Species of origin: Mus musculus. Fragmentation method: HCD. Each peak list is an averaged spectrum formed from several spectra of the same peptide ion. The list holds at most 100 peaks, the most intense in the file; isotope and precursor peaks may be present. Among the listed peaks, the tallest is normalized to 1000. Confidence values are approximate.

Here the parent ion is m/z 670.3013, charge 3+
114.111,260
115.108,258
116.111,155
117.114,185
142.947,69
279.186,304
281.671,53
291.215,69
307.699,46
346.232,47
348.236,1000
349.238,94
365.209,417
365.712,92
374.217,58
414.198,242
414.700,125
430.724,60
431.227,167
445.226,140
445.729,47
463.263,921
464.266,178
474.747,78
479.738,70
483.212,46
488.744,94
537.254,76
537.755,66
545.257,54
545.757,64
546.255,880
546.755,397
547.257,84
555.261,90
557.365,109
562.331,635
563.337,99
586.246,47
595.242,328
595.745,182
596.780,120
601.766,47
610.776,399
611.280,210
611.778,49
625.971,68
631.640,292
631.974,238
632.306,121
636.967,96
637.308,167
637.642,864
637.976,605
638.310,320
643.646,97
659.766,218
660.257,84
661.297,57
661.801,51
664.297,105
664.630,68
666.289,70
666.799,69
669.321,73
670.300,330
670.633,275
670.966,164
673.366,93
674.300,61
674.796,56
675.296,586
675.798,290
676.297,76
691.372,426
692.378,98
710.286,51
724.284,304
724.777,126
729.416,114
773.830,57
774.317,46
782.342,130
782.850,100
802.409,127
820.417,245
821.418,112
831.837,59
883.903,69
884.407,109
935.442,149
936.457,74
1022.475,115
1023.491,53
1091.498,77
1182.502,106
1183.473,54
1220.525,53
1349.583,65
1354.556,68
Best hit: (+144.10)-K(+144.10)GT(+79.97)GDC(+57.02)SDEEVDGK(+144.10)
Reliability: 99%
Calculated monoisotopic mass: 2007.8822 Da | Cleavages seen: 10 of 13 | Source protein: Myosin-9 (Myh9, Q8VDD5) | Position in protein: 1937-1950 | Species: Mus musculus
Assignments: 348.236 y2; 463.263 y3; 546.255 b8-H3PO4²⁺; 637.642 p-H3PO4³⁺; 562.331 y4; 637.976 p-H3PO4³⁺ iso1; 675.296 b10-H3PO4²⁺; 691.372 y5; 365.209 b5-H3PO4²⁺; 610.776 b9-H3PO4²⁺; 546.755 b8-H3PO4²⁺ iso1; 670.300 p³⁺; 595.242 b8²⁺; 638.310 p-H3PO4³⁺ iso2; 279.186 b3-H3PO4²⁺; 724.284 b10²⁺; 675.798 b10-H3PO4²⁺ iso1; 670.633 p³⁺ iso1; 114.111 reporter; 115.108 reporter; 820.417 y6; 414.198 b5²⁺; 659.766 b9²⁺; 611.280 b9-H3PO4²⁺ iso1; 117.114 reporter; 595.745 b8²⁺ iso1; 464.266 y3 iso1; 670.966 p³⁺ iso2; 116.111 reporter; 935.442 y7; 445.226 b6-H3PO4²⁺; 782.342 b12-H3PO4²⁺; 802.409 y6-H2O; 724.777 b10²⁺ iso1; 414.700 b5²⁺ iso1; 1022.475 y8; 729.416 b5-H3PO4; 821.418 y6 iso1; 557.365 b3-H3PO4; 1182.502 y9; 664.297 p-H2O³⁺; 782.850 b12-H3PO4²⁺ iso1; 563.337 y4 iso1; 692.378 y5 iso1; 488.744 b7-H3PO4²⁺; 349.238 y2 iso1; 673.366 y5-H2O; 365.712 b5-H3PO4²⁺ iso1; 547.257 b8-H3PO4²⁺ iso2; 660.257 b9²⁺ iso1; 1091.498 b8-H3PO4; 676.297 b10-H3PO4²⁺ iso2; 936.457 y7 iso1; 291.215 y1; 1354.556 y11; 664.630 p-H2O³⁺ iso1; 1349.583 b10-H3PO4; 281.671 y4²⁺; 1023.491 y8 iso1; 611.778 b9-H3PO4²⁺ iso2; 445.729 b6-H3PO4²⁺ iso1; 307.699 b4-H3PO4²⁺